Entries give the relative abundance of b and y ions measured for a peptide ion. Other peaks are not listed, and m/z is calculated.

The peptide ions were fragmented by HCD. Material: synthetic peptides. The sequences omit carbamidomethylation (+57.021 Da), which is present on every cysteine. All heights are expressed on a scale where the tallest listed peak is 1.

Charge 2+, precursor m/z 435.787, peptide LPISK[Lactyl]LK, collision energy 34
(147.113,0.07) [y1];
(211.144,0.05) [b2];
(260.197,0.01) [y2];
(324.228,0.01) [b3];
(330.718,0.01) [y5++];
(379.245,1.00) [y6++];
(411.260,0.16) [b4];
(460.313,0.18) [y3];
(611.376,0.09) [b5];
(660.429,0.25) [y5];
(724.460,0.01) [b6];
(757.482,0.32) [y6]

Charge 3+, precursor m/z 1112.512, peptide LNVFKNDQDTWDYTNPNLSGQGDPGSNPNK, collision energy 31
(147.113,0.09) [y1];
(228.134,0.12) [b2];
(261.156,0.08) [y2];
(327.203,0.09) [b3];
(357.182,0.01) [y7++];
(358.208,0.18) [y3];
(472.251,0.12) [y4];
(474.271,0.06) [b4];
(588.288,0.02) [b10++];
(616.305,0.04) [y6];
(692.826,0.01) [y14++];
(713.358,1.00) [y7];
(738.841,0.17) [b12++];
(741.353,0.48) [y15++];
(798.374,0.02) [y16++];
(828.385,0.04) [y8];
(885.406,0.02) [y9];
(930.430,0.02) [y18++];
(959.495,0.06) [b8];
(976.445,0.03) [b16++];
(1013.465,0.16) [y10];
(1070.486,0.20) [y11];
(1090.008,0.01) [b18++];
(1157.518,0.15) [y12];
(1175.569,0.03) [b10];
(1254.575,0.02) [b22++];
(1312.088,0.02) [b23++];
(1361.648,0.02) [b11];
(1384.645,0.03) [y14];
(1481.698,0.10) [y15];
(1554.700,0.04) [y28++];
(1696.789,0.01) [y17];
(1740.786,0.01) [b14];
(1854.829,0.01) [b15]

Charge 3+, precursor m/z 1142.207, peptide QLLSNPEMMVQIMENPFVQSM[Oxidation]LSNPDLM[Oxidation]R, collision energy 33
(175.119,0.41) [y1];
(242.150,0.32) [b2];
(322.154,0.12) [y2];
(355.234,0.31) [b3];
(435.238,0.27) [y3];
(442.266,0.07) [b4];
(550.265,0.07) [y4];
(556.309,0.12) [b5];
(647.318,1.00) [y5];
(761.361,0.35) [y6];
(782.404,0.10) [b7];
(848.393,0.45) [y7];
(913.445,0.22) [b8];
(961.477,0.20) [y8];
(1044.485,0.28) [b9];
(1108.513,0.19) [y9];
(1143.554,0.16) [b10];
(1271.612,0.20) [b11];
(1323.603,0.19) [y11];
(1422.672,0.10) [y12]

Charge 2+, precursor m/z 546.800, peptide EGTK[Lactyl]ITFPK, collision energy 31
(147.113,0.29) [y1];
(187.071,0.07) [b2];
(244.166,1.00) [y2];
(246.644,0.01) [y4++];
(391.234,0.28) [y3];
(403.245,0.07) [y6++];
(425.221,0.01) [b7++];
(453.768,0.09) [y7++];
(482.279,0.01) [y8++];
(492.282,0.34) [y4];
(601.319,0.02) [b5];
(605.366,0.36) [y5];
(805.482,0.12) [y6];
(849.435,0.01) [b7];
(906.529,0.04) [y7];
(963.551,0.03) [y8]

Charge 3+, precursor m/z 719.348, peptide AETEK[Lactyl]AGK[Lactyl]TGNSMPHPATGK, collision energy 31
(147.113,0.28) [y1];
(201.087,0.73) [b2];
(204.134,0.12) [y2];
(302.135,0.33) [b3];
(305.182,0.13) [y3];
(305.669,0.01) [y6++];
(354.195,0.18) [y7++];
(376.219,0.15) [y4];
(431.177,0.10) [b4];
(473.272,1.00) [y5];
(520.253,0.10) [y10++];
(559.272,0.06) [b10++];
(599.288,0.13) [y12++];
(610.331,0.16) [y6];
(631.293,0.12) [b5];
(659.810,0.02) [b12++];
(699.346,0.13) [y13++];
(702.330,0.92) [b6];
(707.383,0.97) [y7];
(727.856,0.15) [y14++];
(763.375,0.22) [y15++];
(863.433,0.16) [y16++];
(890.912,0.03) [b16++];
(925.456,0.18) [y9];
(926.431,0.03) [b17++];
(927.954,0.07) [y17++];
(959.468,0.16) [b8];
(978.478,0.28) [y18++];
(1039.499,0.28) [y10];
(1096.520,0.27) [y11];
(1197.568,0.67) [y12];
(1397.684,0.08) [y13];
(1454.706,0.09) [y14];
(1525.743,0.05) [y15]

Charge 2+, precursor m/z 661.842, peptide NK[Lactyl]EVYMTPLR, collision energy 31
(175.119,0.27) [y1];
(288.203,0.17) [y2];
(315.166,0.61) [b2];
(385.256,0.29) [y3];
(419.194,0.14) [b6++];
(444.209,0.59) [b3];
(486.303,0.08) [y4];
(617.344,0.23) [y5];
(780.407,1.00) [y6];
(879.476,0.68) [y7];
(1008.518,0.59) [y8]

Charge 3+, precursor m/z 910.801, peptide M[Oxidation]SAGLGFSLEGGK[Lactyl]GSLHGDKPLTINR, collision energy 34
(175.119,0.96) [y1];
(235.075,0.82) [b2];
(289.162,0.19) [y2];
(306.112,0.35) [b3];
(363.133,0.31) [b4];
(503.294,0.17) [y4];
(713.430,1.00) [y6];
(832.958,0.27) [y15++];
(841.525,0.76) [y7];
(861.468,0.48) [y16++];
(925.990,0.55) [y17++];
(982.532,0.21) [y18++];
(1013.574,0.70) [y9];
(1026.048,0.66) [y19++];
(1099.582,0.32) [y20++];
(1128.093,0.65) [y21++];
(1150.633,0.43) [y10];
(1213.145,0.26) [y23++];
(1263.717,0.24) [y11];
(1407.770,0.21) [y13]

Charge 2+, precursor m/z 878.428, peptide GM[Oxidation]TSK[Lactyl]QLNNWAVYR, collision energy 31
(175.119,0.85) [y1];
(205.064,0.53) [b2];
(306.112,0.31) [b3];
(338.182,1.00) [y2];
(437.251,0.69) [y3];
(508.288,0.64) [y4];
(593.260,0.11) [b5];
(682.359,0.07) [y10++];
(694.367,0.40) [y5];
(721.319,0.09) [b6];
(725.875,0.01) [y11++];
(808.410,0.35) [y6];
(849.917,0.05) [y13++];
(922.453,0.99) [y7];
(948.445,0.04) [b8];
(1035.537,0.70) [y8];
(1163.596,0.90) [y9];
(1319.605,0.01) [b11];
(1363.712,0.42) [y10];
(1450.744,0.20) [y11];
(1551.791,0.23) [y12]

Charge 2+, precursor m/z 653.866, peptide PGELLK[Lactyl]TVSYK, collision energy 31
(147.113,0.77) [y1];
(155.081,0.73) [b2];
(284.124,1.00) [b3];
(299.166,0.04) [y5++];
(310.176,0.26) [y2];
(397.208,0.99) [y3];
(399.224,0.10) [y6++];
(455.766,0.03) [y7++];
(496.277,0.20) [y4];
(510.292,0.18) [b5];
(512.308,0.06) [y8++];
(597.324,0.73) [y5];
(710.408,0.11) [b6];
(797.440,0.60) [y6];
(811.456,0.02) [b7];
(910.524,0.73) [y7];
(1023.608,0.22) [y8];
(1152.651,0.12) [y9];
(1160.620,0.01) [b10];
(1209.672,0.31) [y10]

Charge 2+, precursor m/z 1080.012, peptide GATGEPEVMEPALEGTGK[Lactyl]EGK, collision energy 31
(129.066,0.02) [b2];
(147.113,0.02) [y1];
(204.134,0.11) [y2];
(230.114,0.10) [b3];
(287.135,0.09) [b4];
(333.177,0.09) [y3];
(416.178,0.22) [b5];
(513.230,0.04) [b6];
(533.293,0.04) [y4];
(579.804,0.01) [y11++];
(590.314,0.11) [y5];
(642.273,0.08) [b7];
(644.325,0.01) [y12++];
(691.362,0.03) [y6];
(741.341,0.20) [b8];
(748.384,0.28) [y7];
(759.379,0.02) [y14++];
(823.901,0.01) [y15++];
(872.427,0.59) [y16++];
(877.426,0.20) [y8];
(936.948,0.01) [y17++];
(965.459,0.01) [y18++];
(990.510,0.14) [y9];
(1001.424,0.09) [b10];
(1015.983,0.01) [y19++];
(1061.547,0.09) [y10];
(1098.477,0.01) [b11];
(1158.600,1.00) [y11];
(1169.514,0.01) [b12];
(1282.598,0.04) [b13];
(1287.643,0.26) [y12];
(1418.683,0.34) [y13];
(1517.752,0.08) [y14];
(1626.732,0.01) [b17];
(1646.794,0.03) [y15];
(1743.847,0.23) [y16];
(1929.911,0.01) [y18]

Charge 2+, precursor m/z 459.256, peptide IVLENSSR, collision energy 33
(175.119,0.06) [y1];
(213.160,0.22) [b2];
(262.151,0.02) [y2];
(326.244,0.01) [b3];
(349.183,0.03) [y3];
(353.180,0.01) [y6++];
(463.226,0.21) [y4];
(592.269,0.27) [y5];
(705.353,1.00) [y6];
(804.421,0.21) [y7]

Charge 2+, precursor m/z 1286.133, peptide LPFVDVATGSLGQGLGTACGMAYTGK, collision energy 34
(147.113,0.37) [y1];
(204.134,0.55) [y2];
(305.182,1.00) [y3];
(468.245,0.97) [y4];
(539.282,0.73) [y5];
(670.323,0.26) [y6];
(727.344,0.65) [y7];
(887.375,0.76) [y8];
(958.412,0.77) [y9]